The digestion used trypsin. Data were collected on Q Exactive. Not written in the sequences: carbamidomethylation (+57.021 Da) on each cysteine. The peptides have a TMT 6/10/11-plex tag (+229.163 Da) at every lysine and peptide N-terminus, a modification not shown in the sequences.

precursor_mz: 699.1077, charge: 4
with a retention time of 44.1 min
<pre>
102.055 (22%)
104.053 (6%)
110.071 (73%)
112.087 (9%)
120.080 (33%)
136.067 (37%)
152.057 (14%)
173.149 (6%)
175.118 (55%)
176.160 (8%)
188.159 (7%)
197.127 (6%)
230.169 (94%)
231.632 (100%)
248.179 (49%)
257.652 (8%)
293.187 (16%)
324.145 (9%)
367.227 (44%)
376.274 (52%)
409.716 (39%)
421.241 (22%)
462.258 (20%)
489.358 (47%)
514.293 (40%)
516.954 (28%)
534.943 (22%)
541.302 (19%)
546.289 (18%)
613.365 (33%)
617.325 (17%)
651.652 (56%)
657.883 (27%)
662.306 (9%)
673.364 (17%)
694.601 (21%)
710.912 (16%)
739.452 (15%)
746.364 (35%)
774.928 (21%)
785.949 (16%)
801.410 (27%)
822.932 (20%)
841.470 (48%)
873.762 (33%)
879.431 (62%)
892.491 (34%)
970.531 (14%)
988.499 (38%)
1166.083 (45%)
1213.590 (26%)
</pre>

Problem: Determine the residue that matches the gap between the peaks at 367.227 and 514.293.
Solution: The interval measures 147.066 and matches phenylalanine (F), residue mass 147.068.

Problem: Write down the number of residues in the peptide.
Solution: The peptide is 18 residues long.

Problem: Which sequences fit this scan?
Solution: HFVLDECDKMLEQLDMRR (0.99)

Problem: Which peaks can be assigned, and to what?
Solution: 102.055 is immonium E; 104.053 is immonium M; 110.071 is immonium H; 112.087 is immonium R-NH3; 120.080 is immonium F; 175.118 is y1; 230.169 is whole tag; 231.632 is y3++; 257.652 is b2++; 367.227 is b1; 409.716 is y6++; 421.241 is b5++; 462.258 is y3; 514.293 is b2; 516.954 is y10+++; 534.943 is b9+++; 613.365 is b3; 651.652 is y13+++; 694.601 is precursor-H2O++++; 774.928 is y10++; 801.410 is y6-NH3; 841.470 is b5; 873.762 is b17+++; 988.499 is b12++

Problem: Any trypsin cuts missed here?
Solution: Missed sites: 2, after K9 and R17.

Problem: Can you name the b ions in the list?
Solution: b1, b2, b3, b5, b9, b12 and b17.

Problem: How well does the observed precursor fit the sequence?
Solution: Expected m/z 699.1117; deviation -5.7 ppm.